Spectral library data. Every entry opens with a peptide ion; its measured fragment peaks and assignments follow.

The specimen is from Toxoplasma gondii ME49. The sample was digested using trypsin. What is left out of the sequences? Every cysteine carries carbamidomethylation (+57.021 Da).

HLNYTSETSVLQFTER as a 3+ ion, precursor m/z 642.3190
153.06 34
159.12 49
171.08 45
175.12 140 y1
185.15 51
187.10 35
199.08 66
213.12 53
217.08 46 int SE
233.16 41
242.15 121 int LQ
251.15 71 b2
261.16 40
300.13 66
304.16 76 y2
306.15 36 b5-H2O^2
331.67 52 y5-H2O^2
340.66 88
347.18 32 b3-H2O
349.67 34 b6-H2O^2
365.19 61 b3
397.22 57 y6^2
405.21 195 y3
414.19 92 b7-H2O^2
455.71 35
464.70 103
473.72 54 b8^2
490.23 32
494.22 46
499.22 380
508.23 227 b9-H2O^2
528.26 101 b4
534.75 42
552.28 533 y4
553.30 34
557.76 71 b10-H2O^2
611.28 89
624.30 52
629.31 198 b5
633.33 33
636.31 37 parent-H2O^3
662.31 79
663.31 125 y5-NH3
680.34 877 y5
698.33 157 b6-H2O
716.34 130 b6
758.38 56
793.42 999 y6
827.37 66 b7-H2O
845.38 254 b7
892.49 238 y7
924.42 45
928.42 133 b8-H2O
946.43 80 b8
979.52 238 y8
997.44 132
1015.45 447 b9-H2O
1022.50 35
1023.48 48
1033.46 193 b9
1080.57 104 y9
1114.52 213 b10-H2O
1132.53 156 b10
1245.61 43 b11
Reliability: 99%

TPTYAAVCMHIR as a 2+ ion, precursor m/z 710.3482
171.11 301 a2
175.12 237 y1
199.11 362 b2
237.12 212
282.14 188 b3-H2O
300.15 313 b3
445.21 159 b4-H2O
463.22 195 b4
516.19 155
537.37 122
551.41 121
560.30 219
577.17 224
582.09 157
587.32 240
588.96 142
589.40 200
593.36 165
594.15 125
597.40 193
600.22 183
602.27 279
605.31 146
607.00 167
611.27 294
616.16 192
625.25 155
626.15 215
635.82 138
638.08 135
640.50 123
655.76 125
659.82 472 y11^2
660.55 159
664.47 131
665.96 115
667.36 190
667.82 149
683.20 172
692.33 271
694.78 123
701.34 338 parent-H2O^2
701.82 140
704.35 498
704.68 256
716.33 601 y5
729.84 172
734.37 177
777.26 128
790.37 123
794.40 169
811.39 125
815.40 438 y6
828.90 190
850.41 123
858.92 175
872.41 214
886.44 999 y7
923.44 424
936.48 119
956.38 124
957.48 900 y8
1120.54 654 y9
1221.59 582 y10
Reliability: 99%

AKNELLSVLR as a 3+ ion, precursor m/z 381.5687
158.09 16 y1-NH3
159.11 67 int SV-CO
169.13 17
175.12 121 y1
187.11 49 int SV
194.14 16 y3^2
195.11 15
200.14 30 b2
201.12 23 int LS
208.12 23
216.10 15 int NE-CO
233.16 40
237.65 16 y4^2
244.09 51 int NE
247.14 24
255.65 28
256.15 49
264.66 211
271.18 61 y2-NH3
284.66 16
285.19 20 y5-H2O^2
288.20 202 y2
298.69 27
312.69 34
314.18 21 b3
321.20 57
329.18 32
333.19 52
339.17 16 int NEL-H2O
351.89 25
357.18 105 int NEL
372.33 15
372.70 49
375.56 90 parent-H2O^3
387.27 170 y3
400.18 57
403.23 24
405.25 19
425.21 37 b4-H2O
426.20 18 b4-NH3
443.23 166 b4
456.29 15 y4-H2O
457.28 24 y4-NH3
468.24 16
474.30 999 y4
484.29 19
485.27 27 int KNEL
496.24 26
502.30 64
511.29 30
513.27 50
521.28 21
528.31 62 a5
538.30 76 b5-H2O
539.28 56 b5-NH3
556.31 335 b5
568.32 23
569.38 40 y5-H2O
587.39 341 y5
615.38 19
643.34 23
651.31 18
669.39 72 b6
700.47 16 y6
Reliability: 99%